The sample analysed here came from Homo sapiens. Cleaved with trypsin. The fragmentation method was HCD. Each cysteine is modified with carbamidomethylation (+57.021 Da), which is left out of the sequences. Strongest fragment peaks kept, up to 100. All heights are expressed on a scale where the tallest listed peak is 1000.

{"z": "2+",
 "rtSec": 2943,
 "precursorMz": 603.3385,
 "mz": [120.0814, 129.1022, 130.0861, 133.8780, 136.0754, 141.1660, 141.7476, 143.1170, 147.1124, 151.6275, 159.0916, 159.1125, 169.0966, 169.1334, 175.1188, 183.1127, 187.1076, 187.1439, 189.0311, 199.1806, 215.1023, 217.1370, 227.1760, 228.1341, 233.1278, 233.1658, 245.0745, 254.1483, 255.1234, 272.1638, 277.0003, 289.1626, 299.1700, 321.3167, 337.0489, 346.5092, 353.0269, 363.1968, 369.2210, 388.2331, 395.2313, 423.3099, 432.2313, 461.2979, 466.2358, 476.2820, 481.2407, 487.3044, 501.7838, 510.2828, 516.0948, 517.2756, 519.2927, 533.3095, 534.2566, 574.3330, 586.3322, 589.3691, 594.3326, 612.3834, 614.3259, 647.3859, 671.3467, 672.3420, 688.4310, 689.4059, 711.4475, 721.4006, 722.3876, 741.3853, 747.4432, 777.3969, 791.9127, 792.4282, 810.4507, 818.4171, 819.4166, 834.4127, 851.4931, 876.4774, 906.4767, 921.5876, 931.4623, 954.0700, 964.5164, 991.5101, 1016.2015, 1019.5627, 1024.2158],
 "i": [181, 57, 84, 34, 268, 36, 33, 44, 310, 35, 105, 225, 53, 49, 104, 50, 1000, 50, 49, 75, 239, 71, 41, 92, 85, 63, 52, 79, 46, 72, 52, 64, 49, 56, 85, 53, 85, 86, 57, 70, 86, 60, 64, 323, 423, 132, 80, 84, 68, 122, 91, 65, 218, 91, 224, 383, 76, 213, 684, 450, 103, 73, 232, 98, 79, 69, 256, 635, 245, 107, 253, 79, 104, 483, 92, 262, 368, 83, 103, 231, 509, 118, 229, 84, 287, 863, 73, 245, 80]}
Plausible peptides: {"SVLNAFSVVNR": "90%"}
Mods: none; Elemental formula: C53H88N16O16; Bonds covered: 9 of 10; Protein: KICSTOR complex protein SZT2 (SZT2, Q5T011); Position in protein: 2069-2079; Organism: Homo sapiens; Precursor neutral mass: 1204.662 Da
Identified fragments: y1 (175.1188), y2 (289.1626), y3 (388.2331), y4 (487.3044), y5 (574.3330), y6 (721.4006), y7 (792.4282), y8 (906.4767), y9 (1019.5627), y9++ (510.2828), b2 (187.1076), b2-H2O (169.0966), b6-H2O (614.3259), a2 (159.1125), parent-H2O++ (594.3326), LNA internal (299.1700), imm. F (120.0814)